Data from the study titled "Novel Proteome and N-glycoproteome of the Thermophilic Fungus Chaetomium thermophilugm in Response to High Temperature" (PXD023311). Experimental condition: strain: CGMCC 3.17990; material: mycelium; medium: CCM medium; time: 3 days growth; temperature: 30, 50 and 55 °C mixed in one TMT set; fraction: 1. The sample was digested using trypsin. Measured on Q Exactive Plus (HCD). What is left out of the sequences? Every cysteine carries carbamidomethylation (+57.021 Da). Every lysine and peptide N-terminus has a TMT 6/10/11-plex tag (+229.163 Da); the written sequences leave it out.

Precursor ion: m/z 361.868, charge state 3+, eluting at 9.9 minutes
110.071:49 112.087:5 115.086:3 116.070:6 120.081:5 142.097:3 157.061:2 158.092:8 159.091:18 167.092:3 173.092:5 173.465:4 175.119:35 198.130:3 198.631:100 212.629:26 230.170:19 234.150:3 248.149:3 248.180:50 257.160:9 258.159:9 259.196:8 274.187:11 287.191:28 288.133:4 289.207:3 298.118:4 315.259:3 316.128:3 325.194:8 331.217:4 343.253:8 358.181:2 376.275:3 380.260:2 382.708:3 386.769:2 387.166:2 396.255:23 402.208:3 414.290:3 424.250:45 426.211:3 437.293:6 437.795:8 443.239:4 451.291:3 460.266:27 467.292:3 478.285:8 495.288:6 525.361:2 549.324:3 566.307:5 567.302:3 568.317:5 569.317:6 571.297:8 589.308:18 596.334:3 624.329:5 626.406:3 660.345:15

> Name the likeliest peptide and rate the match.
#1 GHAEWVR	very high, 99%

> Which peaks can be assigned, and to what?
imm. H at 110.071 | b2 at 424.250 | y1 at 175.119 | b1 at 287.191 | y3 at 460.266 | b2++ at 212.629 | a2 at 396.255 | intact tag at 230.170 | y4 at 589.308 | imm. W at 159.091 | y5 at 660.345 | y2 at 274.187 | y2-NH3 at 257.160 | y4-H2O at 571.297 | y1-NH3 at 158.092 | a1 at 259.196 | b3 at 495.288 | b4 at 624.329 | imm. R-NH3 at 112.087 | int(EW-H2O) at 298.118 | y3-NH3 at 443.239 | int(EW-CO) at 288.133 | b3++ at 248.149 | int(EW) at 316.128 | a3 at 467.292 | a4 at 596.334 | int(AEW) at 387.166

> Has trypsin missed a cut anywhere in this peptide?
No, none.

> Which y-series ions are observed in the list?
y1, y2, y3, y4 and y5.

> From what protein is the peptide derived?
Nuclear distribution protein PAC1 (PAC1, G0S3A8, Chaetomium thermophilum), residues 247 to 253.